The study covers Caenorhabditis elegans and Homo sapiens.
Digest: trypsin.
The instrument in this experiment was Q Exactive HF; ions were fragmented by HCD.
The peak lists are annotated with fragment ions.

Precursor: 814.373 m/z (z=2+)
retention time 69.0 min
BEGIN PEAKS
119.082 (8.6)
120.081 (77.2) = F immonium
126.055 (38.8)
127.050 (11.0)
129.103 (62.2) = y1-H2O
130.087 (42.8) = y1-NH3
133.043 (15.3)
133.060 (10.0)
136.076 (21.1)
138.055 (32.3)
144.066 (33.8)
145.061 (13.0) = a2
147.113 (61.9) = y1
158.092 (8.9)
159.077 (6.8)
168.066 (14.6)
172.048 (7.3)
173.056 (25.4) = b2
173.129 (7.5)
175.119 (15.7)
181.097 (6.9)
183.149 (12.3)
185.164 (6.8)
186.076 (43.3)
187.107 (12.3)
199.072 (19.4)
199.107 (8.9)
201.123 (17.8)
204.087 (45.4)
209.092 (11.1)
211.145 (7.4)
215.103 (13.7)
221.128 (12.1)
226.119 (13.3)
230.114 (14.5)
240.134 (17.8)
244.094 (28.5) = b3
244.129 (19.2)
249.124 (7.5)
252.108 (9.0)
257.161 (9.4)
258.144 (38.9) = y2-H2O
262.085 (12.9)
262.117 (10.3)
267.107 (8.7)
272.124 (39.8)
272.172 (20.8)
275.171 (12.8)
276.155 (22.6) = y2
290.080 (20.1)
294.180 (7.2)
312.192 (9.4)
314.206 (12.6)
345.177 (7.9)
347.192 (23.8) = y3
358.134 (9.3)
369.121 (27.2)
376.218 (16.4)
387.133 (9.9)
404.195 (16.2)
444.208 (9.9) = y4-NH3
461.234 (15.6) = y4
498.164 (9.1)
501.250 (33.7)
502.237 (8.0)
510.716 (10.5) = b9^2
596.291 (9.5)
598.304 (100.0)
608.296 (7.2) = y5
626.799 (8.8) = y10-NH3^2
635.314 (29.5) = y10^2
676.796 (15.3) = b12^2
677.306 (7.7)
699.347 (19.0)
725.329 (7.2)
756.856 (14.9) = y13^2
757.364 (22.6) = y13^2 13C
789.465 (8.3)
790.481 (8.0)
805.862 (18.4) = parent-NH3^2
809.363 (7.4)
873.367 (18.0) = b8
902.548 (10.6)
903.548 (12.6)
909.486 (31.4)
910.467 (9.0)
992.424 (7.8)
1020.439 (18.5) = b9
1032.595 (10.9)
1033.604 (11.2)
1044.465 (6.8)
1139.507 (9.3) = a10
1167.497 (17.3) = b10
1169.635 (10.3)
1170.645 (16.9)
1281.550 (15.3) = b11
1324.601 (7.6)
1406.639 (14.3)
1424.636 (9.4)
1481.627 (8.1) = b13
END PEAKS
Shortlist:
1. N(deam)GADTREQFFNAEK, probability 99%
PTMs: deamidation on N1 | Elemental formula: C69H102N20O26 | Calculated mass: 1626.7274 Da | Matched intensity: 35% | Bonds covered: 10 of 13 | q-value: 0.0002 | Source protein: Myosin-4 (unc-54, P02566) | Position in protein: 1672-1685 | Observed mass: 1626.731 Da | Order taken from the database: T5-Q8